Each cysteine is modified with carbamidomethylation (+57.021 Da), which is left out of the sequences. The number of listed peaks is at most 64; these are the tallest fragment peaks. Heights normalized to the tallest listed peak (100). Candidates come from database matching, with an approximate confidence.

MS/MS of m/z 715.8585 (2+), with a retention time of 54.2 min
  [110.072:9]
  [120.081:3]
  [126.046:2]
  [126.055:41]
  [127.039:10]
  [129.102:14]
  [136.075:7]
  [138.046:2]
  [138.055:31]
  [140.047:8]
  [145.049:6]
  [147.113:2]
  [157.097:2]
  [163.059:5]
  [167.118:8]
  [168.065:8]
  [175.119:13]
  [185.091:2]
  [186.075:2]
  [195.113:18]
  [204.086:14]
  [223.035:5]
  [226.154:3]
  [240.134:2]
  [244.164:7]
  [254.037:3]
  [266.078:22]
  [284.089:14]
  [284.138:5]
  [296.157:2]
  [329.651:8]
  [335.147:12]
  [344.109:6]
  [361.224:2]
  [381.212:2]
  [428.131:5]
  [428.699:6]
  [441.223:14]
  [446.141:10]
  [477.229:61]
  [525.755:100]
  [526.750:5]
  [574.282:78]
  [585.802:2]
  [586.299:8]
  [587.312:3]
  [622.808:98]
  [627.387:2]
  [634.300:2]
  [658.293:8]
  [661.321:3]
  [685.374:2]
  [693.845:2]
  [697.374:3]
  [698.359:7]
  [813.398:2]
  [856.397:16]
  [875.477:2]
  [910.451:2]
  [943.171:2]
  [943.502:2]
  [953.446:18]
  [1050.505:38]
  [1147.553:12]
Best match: VSPPPPPTPPECR
Estimated confidence: 0.99
Mods: only the fixed ones | Explained intensity: 61% | Bonds covered: 8 of 12 | Protein: UMOD/GP2/OIT3-like D8C domain-containing protein (NEMVEDRAFT_v1g239786, A7RPI5) | Organism: Nematostella vectensis | Stretches of unproven order: V1-S2, P7-T8, P9-E11
Ions assigned: {"internal SP-CO": 157.097, "internal PP-CO": 167.118, "y1+": 175.119, "internal SP": 185.091, "internal PP": 195.113, "y2+": 335.147, "b4+": 381.212, "y7++": 428.699, "y8++": 477.229, "y9++": 525.755, "y10++": 574.282, "y11++": 622.808, "y5+": 658.293, "y7+": 856.397, "y8+": 953.446, "y9+": 1050.505, "y10+": 1147.553}

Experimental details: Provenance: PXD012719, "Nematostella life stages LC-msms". The sample was obtained from Nematostella vectensis. Protease for the digest: trypsin. Instrument and fragmentation method: Q Exactive, HCD.